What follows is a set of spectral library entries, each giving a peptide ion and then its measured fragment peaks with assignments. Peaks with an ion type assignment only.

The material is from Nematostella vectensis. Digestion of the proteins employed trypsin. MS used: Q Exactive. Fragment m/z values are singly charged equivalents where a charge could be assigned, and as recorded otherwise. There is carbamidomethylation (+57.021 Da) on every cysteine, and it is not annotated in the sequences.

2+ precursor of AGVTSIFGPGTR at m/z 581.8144
• mz = 86.10, relInt = 576, id = imm. L/I
• mz = 101.07, relInt = 66, id = a2
• mz = 120.08, relInt = 143, id = imm. F
• mz = 173.13, relInt = 41, id = internal VT-CO
• mz = 175.12, relInt = 105, id = y1
• mz = 183.11, relInt = 69, id = internal VT-H2O
• mz = 189.09, relInt = 27, id = internal TS
• mz = 200.14, relInt = 26, id = a3
• mz = 201.12, relInt = 125, id = internal VT
• mz = 228.13, relInt = 147, id = b3
• mz = 240.13, relInt = 26, id = internal GVT-H2O
• mz = 258.14, relInt = 42, id = internal GVT
• mz = 311.17, relInt = 113, id = b4-H2O
• mz = 329.18, relInt = 109, id = b4
• mz = 398.20, relInt = 66, id = b5-H2O
• mz = 413.22, relInt = 25, id = y4-NH3
• mz = 416.22, relInt = 26, id = b5
• mz = 430.24, relInt = 138, id = y4
• mz = 487.26, relInt = 482, id = y5
• mz = 511.29, relInt = 32, id = b6-H2O
• mz = 634.33, relInt = 999, id = y6
• mz = 747.41, relInt = 239, id = y7
• mz = 834.44, relInt = 400, id = y8
• mz = 935.49, relInt = 376, id = y9
Probability: 99%

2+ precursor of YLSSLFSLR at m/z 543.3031
• mz = 86.10, relInt = 542, id = imm. L/I
• mz = 120.08, relInt = 164, id = imm. F
• mz = 136.08, relInt = 999, id = imm. Y
• mz = 175.12, relInt = 92, id = y1
• mz = 201.12, relInt = 11, id = internal LS
• mz = 217.10, relInt = 57, id = internal FS-H2O
• mz = 235.11, relInt = 607, id = internal FS
• mz = 249.16, relInt = 581, id = a2
• mz = 277.15, relInt = 135, id = b2
• mz = 288.20, relInt = 13, id = y2
• mz = 346.18, relInt = 13, id = b3-H2O
• mz = 358.21, relInt = 12, id = y3-NH3
• mz = 375.23, relInt = 45, id = y3
• mz = 522.30, relInt = 92, id = y4
• mz = 635.39, relInt = 40, id = y5
• mz = 722.42, relInt = 110, id = y6
• mz = 809.45, relInt = 639, id = y7
• mz = 922.53, relInt = 42, id = y8
Probability: 99%

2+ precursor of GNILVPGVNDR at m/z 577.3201
• mz = 86.10, relInt = 353, id = imm. L/I
• mz = 87.06, relInt = 12, id = imm. N
• mz = 129.10, relInt = 44, id = internal GV-CO
• mz = 155.04, relInt = 25, id = b2-NH3
• mz = 155.08, relInt = 18, id = internal PG
• mz = 157.10, relInt = 13, id = internal GV
• mz = 172.07, relInt = 235, id = b2
• mz = 175.12, relInt = 159, id = y1
• mz = 199.18, relInt = 37, id = internal IL-CO
• mz = 227.18, relInt = 39, id = internal IL
• mz = 257.16, relInt = 103, id = a3
• mz = 271.14, relInt = 47, id = internal GVN
• mz = 273.12, relInt = 14, id = y2-NH3
• mz = 285.16, relInt = 394, id = b3
• mz = 353.22, relInt = 55, id = internal VPGV
• mz = 370.24, relInt = 16, id = a4
• mz = 381.21, relInt = 34, id = b4-NH3
• mz = 398.24, relInt = 132, id = b4
• mz = 404.19, relInt = 14, id = y3
• mz = 469.31, relInt = 44, id = a5
• mz = 480.28, relInt = 18, id = b5-NH3
• mz = 497.31, relInt = 45, id = b5
• mz = 560.28, relInt = 13, id = y5
• mz = 640.30, relInt = 38, id = y6-NH3
• mz = 657.33, relInt = 999, id = y6
• mz = 756.40, relInt = 206, id = y7
• mz = 869.49, relInt = 147, id = y8
Probability: 99%